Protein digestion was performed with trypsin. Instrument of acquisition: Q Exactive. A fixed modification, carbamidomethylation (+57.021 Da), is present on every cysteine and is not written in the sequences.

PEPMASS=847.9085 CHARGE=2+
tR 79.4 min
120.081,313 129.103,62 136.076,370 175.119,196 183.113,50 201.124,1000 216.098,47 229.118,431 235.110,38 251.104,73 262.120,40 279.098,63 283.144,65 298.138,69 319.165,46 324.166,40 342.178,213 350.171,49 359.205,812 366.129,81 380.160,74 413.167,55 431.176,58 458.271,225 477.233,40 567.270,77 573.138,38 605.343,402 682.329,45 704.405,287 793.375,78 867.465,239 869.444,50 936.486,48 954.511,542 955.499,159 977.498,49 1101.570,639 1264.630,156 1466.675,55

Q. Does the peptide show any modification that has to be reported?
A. No, none to report.

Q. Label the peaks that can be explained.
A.
175.119  y1 +R
359.205  y3 +PS
458.271  y4 +V
605.343  y5 +F
704.405  y6 +V
867.465  y7 +Y
954.511  y8 +S
1101.570  y9 +F
1264.630  y10 +Y
1466.675  y12 +SD
229.118  b2 +DL
431.176  b4 +SD
342.178  y3-NH3
936.486  y8-H2O
298.138  b3-H2O
413.167  b4-H2O
201.124  a2
251.104  int SY
279.098  int DY
350.171  int SYV
366.129  int SDY
120.081  immonium F
136.076  immonium Y

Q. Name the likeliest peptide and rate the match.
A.
1) DLSDYFSYVFVPSR	99%

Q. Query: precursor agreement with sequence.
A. Since the calculated m/z is 847.9067, the error works out to +2.2 ppm.

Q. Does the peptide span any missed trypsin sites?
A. No missed sites.